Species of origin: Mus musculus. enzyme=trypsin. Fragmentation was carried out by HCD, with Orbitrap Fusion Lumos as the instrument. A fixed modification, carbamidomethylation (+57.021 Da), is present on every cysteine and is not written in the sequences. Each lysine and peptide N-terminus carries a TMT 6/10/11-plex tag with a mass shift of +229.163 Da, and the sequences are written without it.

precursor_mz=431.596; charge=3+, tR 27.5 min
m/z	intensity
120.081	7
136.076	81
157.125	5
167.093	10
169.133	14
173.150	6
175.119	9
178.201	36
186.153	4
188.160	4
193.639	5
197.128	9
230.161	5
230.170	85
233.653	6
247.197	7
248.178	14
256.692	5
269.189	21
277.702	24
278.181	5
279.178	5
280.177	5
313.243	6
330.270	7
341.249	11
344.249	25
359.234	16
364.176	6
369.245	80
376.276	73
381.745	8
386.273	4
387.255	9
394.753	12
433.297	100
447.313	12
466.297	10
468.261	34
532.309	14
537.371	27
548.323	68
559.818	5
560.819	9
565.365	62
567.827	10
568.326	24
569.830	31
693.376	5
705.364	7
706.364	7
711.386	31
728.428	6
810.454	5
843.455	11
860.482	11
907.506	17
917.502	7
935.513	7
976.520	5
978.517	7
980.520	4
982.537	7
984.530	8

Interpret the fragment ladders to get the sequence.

The precursor appears at m/z 431.596 with charge 3+; its neutral mass is 1291.766 Da.

y series read C-terminus first; origin at water plus a proton (19.018):
y1 376.276: +357.258 = K(+229.16)
y2 433.297: +57.021 = G
y3 548.323: +115.026 = D
y4 711.386: +163.063 = Y
y5 810.454: +99.068 = V
y6 907.506: +97.052 = P
Spacing between the final y ion and MH+: 385.27 = R with the terminal +229.16

b series, N-terminal end first, starting from the mass of a proton (1.007):
b1 386.273: +385.266 = R with the terminal +229.16
b? 860.482: +474.209 = a gap that this step does not resolve
b? 917.502: +57.020 = G
Last b -> MH+ - H2O (whole peptide): 357.26 = K(+229.16)

Calculated mass 1291.765 Da; matched peptide RPVYDGK.

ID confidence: almost certain, 99%
What each peak is: 136.076 is immonium Y, 169.133 is internal-PV-CO, 193.639 is b1++, 197.128 is internal-PV, 230.170 is intact tag, 233.653 is b2-NH3++, 376.276 is y1, 386.273 is b1, 433.297 is y2, 466.297 is b2-NH3, 548.323 is y3, 565.365 is b3-NH3, 693.376 is y4-H2O, 711.386 is y4, 728.428 is b4-NH3, 810.454 is y5, 843.455 is b5-NH3, 860.482 is b5, 907.506 is y6, 917.502 is b6